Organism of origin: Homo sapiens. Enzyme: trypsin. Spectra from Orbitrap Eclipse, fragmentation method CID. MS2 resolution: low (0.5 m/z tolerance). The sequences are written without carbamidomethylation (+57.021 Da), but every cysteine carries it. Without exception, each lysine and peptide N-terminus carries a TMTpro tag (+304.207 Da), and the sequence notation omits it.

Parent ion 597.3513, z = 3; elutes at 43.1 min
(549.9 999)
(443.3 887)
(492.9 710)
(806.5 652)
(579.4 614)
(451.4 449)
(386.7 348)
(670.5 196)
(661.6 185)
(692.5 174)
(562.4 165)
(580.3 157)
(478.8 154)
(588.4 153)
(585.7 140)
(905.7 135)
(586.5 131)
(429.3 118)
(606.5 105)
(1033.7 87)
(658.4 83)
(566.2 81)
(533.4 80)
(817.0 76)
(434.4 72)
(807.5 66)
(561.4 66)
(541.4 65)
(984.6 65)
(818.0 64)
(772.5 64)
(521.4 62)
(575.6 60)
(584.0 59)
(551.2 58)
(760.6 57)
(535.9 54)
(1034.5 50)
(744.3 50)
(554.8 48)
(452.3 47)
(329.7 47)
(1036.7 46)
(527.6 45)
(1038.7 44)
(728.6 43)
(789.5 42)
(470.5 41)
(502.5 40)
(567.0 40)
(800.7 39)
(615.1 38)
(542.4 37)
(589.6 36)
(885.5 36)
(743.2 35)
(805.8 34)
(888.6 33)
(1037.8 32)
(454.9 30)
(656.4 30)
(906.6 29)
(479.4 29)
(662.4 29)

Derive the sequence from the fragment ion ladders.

Precursor record: m/z 597.3513 | charge 3+ | neutral mass 1789.032 Da.

Starting from water plus a proton (19.018), the y series reads from the C-terminus:
y1 451.4: +432.4 = K(+304.21)
y2 579.4: +128.0 = Q
y3 692.5: +113.1 = L/I
y4 806.5: +114.0 = N
y5 905.7: +99.2 = V
Delta mass, final y ion to intact peptide (MH+): 884.3 = an unread stretch

b ions, from the N-terminus, starting at a proton (1.007):
b2 521.4: +520.4 = a gap, perhaps D + T, or E + S, after taking off the terminal +304.21
b3 658.4: +137.0 = H
b4 772.5: +114.1 = N
b5 885.5: +113.0 = L/I
b6 984.6: +99.1 = V

That gives (520.4 Da)HNLVNLQK; these steps do not settle the rest. I and L are not distinguished.

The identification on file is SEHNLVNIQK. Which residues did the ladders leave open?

[TMTpro]-SE accounts for the 520.4 gap (calc. 520.282).
Whole peptide: calculated 1789.034 Da, measured 1789.032.

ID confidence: 99%
Peak annotations: 549.9 is b7++; 443.3 is b5++; 492.9 is b6++; 806.5 is y4; 579.4 is y2; 451.4 is y1; 386.7 is b4++; 670.5 is b9++; 661.6 is b9-H2O++; 692.5 is y3; 562.4 is y2-NH3; 580.3 is y2 iso1; 905.7 is y5; 606.5 is b8++; 658.4 is b3; 807.5 is y4 iso1; 561.4 is y2-H2O; 984.6 is b6; 772.5 is b4; 521.4 is b2; 452.3 is y1 iso1; 329.7 is b3++; 567.0 is y7++; 885.5 is b5; 906.6 is y5 iso1